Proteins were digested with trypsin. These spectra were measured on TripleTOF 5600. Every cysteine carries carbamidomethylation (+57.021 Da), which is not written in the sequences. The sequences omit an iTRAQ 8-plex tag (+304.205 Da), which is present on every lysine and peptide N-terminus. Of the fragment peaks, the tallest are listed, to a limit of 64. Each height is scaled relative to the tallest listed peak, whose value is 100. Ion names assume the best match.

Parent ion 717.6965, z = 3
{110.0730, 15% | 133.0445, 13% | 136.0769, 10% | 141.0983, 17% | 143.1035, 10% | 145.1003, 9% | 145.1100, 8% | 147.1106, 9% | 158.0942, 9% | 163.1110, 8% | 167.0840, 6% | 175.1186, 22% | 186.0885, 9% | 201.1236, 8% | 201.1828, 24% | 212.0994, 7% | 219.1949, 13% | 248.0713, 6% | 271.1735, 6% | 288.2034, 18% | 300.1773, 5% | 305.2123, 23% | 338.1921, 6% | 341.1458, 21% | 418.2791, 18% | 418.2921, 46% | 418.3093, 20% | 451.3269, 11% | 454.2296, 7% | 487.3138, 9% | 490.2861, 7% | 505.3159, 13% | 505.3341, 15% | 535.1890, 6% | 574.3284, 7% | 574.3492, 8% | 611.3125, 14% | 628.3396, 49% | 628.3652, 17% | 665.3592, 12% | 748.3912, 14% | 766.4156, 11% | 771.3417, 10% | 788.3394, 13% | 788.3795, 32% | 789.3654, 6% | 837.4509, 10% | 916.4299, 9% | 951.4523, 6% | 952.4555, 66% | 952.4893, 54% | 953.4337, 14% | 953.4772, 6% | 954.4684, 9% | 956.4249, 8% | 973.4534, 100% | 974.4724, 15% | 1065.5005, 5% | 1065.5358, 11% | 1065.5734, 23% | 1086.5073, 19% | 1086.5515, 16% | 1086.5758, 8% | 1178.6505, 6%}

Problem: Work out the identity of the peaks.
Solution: [(133.04, "C(cam) immonium"), (158.09, "y1-17"), (175.12, "y1"), (186.09, "int GQ"), (248.07, "int SC"), (271.17, "y2-17"), (288.20, "y2"), (305.21, "cleaved tag"), (341.15, "int PNE"), (418.29, "b1"), (454.23, "int PNEL"), (487.31, "b2-18"), (505.33, "b2"), (611.31, "y5-17"), (628.34, "y5"), (665.36, "b3"), (748.39, "b4-18"), (766.42, "b4"), (771.34, "y6-17"), (788.38, "y6"), (837.45, "b5"), (916.43, "y7"), (952.46, "b6"), (956.42, "y8-17"), (973.45, "y8"), (1065.57, "b7"), (1086.55, "y9"), (1178.65, "b8")]

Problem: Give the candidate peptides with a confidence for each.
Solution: ISCTADIIGQCPNELR
Probability correct: 0.99